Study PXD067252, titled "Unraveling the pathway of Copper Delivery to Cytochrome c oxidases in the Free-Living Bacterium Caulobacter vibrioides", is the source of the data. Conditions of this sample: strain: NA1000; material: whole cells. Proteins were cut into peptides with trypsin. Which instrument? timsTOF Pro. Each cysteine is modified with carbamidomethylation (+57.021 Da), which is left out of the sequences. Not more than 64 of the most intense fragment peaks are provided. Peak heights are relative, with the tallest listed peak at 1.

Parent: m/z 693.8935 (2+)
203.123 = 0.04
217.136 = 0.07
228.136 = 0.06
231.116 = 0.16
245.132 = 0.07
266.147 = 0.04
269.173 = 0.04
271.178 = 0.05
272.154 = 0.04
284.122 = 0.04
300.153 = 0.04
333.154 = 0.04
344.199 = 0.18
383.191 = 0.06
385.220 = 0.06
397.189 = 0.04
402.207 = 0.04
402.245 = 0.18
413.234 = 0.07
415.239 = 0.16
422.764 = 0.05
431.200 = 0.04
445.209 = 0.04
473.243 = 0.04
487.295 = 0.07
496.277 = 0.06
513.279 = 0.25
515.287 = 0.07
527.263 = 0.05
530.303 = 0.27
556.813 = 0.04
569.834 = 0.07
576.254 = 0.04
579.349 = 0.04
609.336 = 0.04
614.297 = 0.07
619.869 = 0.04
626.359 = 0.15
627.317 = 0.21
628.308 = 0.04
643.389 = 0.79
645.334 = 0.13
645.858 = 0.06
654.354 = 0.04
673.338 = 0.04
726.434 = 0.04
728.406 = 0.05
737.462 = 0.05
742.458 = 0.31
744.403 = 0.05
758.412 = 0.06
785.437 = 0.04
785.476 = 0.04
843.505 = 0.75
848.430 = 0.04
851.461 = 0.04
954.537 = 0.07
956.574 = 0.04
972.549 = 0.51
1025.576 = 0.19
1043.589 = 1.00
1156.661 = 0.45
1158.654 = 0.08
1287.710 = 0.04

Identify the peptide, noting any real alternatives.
{"VMIAETVLQNIR": "confident, 99%"}

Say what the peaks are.
203.123 is a2; 217.136 is int(MI-CO); 228.136 is int(NI); 231.116 is b2; 245.132 is int(MI); 271.178 is y2-NH3; 344.199 is b3; 385.220 is y3-NH3; 402.245 is y3; 415.239 is b4; 445.209 is int(MIAE); 513.279 is y4-NH3; 530.303 is y4; 569.834 is y10-H2O 2+; 626.359 is y5-NH3; 627.317 is b6-H2O; 643.389 is y5; 645.334 is b6; 742.458 is y6; 744.403 is b7; 843.505 is y7; 954.537 is y8-H2O; 972.549 is y8; 1025.576 is y9-H2O; 1043.589 is y9; 1156.661 is y10; 1287.710 is y11

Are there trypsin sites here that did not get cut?
Missed cleavages: none.

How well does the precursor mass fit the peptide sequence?
The m/z should be 693.8923 in theory, so the error is +1.7 ppm.

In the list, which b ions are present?
b2, b3, b4, b6 and b7.

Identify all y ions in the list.
y3, y4, y5, y6, y7, y8, y9, y10 and y11.